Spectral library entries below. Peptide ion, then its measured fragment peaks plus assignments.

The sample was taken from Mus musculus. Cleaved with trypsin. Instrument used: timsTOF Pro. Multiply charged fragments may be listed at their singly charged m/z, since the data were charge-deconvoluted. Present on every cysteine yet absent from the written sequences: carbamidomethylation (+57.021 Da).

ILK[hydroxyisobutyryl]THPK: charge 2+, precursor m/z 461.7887
244.164	2 <y2>
288.186	2
349.204	2
382.230	1
387.227	2
405.251	3 <y6^2>
417.231	2
418.765	2
441.309	4 <b3>
452.797	3
453.235	2
458.268	2
459.081	2
482.269	11 <y4>
567.331	1
613.304	2
622.395	2
652.424	2
661.381	1
661.404	2 <b5-18>
678.396	3 <y5-18>
679.411	13 <b5>
680.360	1
696.401	45 <y5>
698.398	4
726.399	1
738.309	1
776.466	1 <b6>
777.481	1
784.429	2
794.467	1
809.483	37 <y6>
922.570	100 <precursor>
Chance of being right: 90%

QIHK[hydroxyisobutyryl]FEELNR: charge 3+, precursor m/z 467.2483
272.137	1 <y2-17>
274.171	1
289.163	4 <y2>
297.172	2 <b4^2>
339.190	2
348.192	1
361.704	2 <b5-18^2>
370.712	1 <b5^2>
379.209	4 <b3>
402.245	20 <y3>
403.717	2
412.232	1
413.221	2
426.232	2
426.720	5 <b6-17^2>
482.729	2
490.278	1
513.277	5 <y4-18>
531.288	40 <y4>
547.789	1
558.302	4
575.324	2 <b4-18>
576.316	4 <b4-17>
593.338	5 <b4>
609.339	1
624.307	3
636.341	4 <y9^2>
640.343	2
642.316	14 <y5-18>
660.328	27 <y5>
678.377	3
683.346	1
695.394	6
705.372	6
712.414	7 <a5>
724.387	2
740.410	2 <b5>
769.392	2
807.400	6 <y6>
834.418	6
852.428	2 <b6-17>
853.427	4
869.446	14 <b6>
917.465	2
938.473	1
952.485	1
981.468	10 <b7-17>
985.508	1
998.495	4 <b7>
1003.521	2 <y7-18>
1021.519	8 <y7>
1158.591	9 <y8>
1272.679	2
1279.642	6
1296.667	5
1308.041	1
1328.673	6
1346.677	11
1364.696	29
1381.717	100
1382.703	5
1399.730	100 <precursor>
1402.640	2
2167.128	9
Chance of being right: 90%

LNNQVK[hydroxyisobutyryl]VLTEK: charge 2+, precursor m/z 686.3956
342.174	3 <b3>
377.204	5 <y3>
455.213	1
456.219	3 <internal NNQV>
490.290	7 <y4>
518.306	2
524.245	1
536.253	1
552.276	3 <b5-17>
569.304	8 <b5>
589.355	6 <y5>
600.344	1
629.861	2 <y10^2>
630.349	3
655.378	1
675.459	1
749.382	2
766.409	1 <b6-17>
783.436	2 <b6>
785.484	1 <y6-18>
788.319	1
803.487	23 <y6>
833.445	2
837.488	1
848.449	1
865.485	2 <b7-17>
882.500	4 <b7>
902.555	17 <y7>
912.537	1
920.465	3
995.588	4 <b8>
1030.619	6 <y8>
1078.611	1
1128.649	1
1144.660	21 <y9>
1146.682	1
1169.619	3
1176.619	9
1241.690	2
1269.668	1
1271.664	2
1337.741	5
1354.760	21
1371.783	100 <precursor>
1372.571	1
1373.673	15
Chance of being right: 90%

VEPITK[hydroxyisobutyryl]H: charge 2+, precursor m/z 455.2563
229.121	2 <b2>
245.115	2
332.192	3 <y5-18^2>
366.212	2
384.299	1
403.668	1
406.721	1
422.744	2
432.477	2
437.215	1
471.254	5 <y3>
495.212	1
508.311	3
508.779	1
518.333	2
526.322	2 <internal PITK[hydroxyisobutyryl]>
566.330	1 <y4-18>
579.281	1
584.343	4 <y4>
616.408	2
617.408	3
625.291	1
655.327	1
666.349	2
680.308	1
681.393	100 <y5>
682.442	1
743.404	1
892.496	4
910.493	7
1265.637	2
Chance of being right: 85%

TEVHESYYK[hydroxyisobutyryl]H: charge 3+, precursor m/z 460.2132
203.100	1 <a2>
328.657	2
333.146	1 <b6-18^2>
348.674	2 <y4^2>
366.175	2 <internal EVH>
370.212	2 <y2>
392.182	1 <y5^2>
392.683	1
406.719	1
442.537	1
445.547	1
448.539	2
467.227	3 <b4>
515.258	1 <y3-18>
533.269	9 <y3>
564.234	2
596.267	3 <b5>
603.274	1 <b9-18^2>
627.775	1
665.282	2 <b6-18>
696.335	6 <y4>
727.303	1
783.366	8 <y5>
818.366	4
895.393	2 <y6-17>
912.410	10 <y6>
993.478	2
994.467	1
1049.463	15 <y7>
1104.484	1
1130.527	11 <y8-18>
1148.537	74 <y8>
1259.565	13 <y9-18>
1266.655	1
1277.579	47 <y9>
1293.575	3
1314.606	2
1360.612	25
1378.626	100 <precursor>
1916.825	1
2046.879	3
Chance of being right: 90%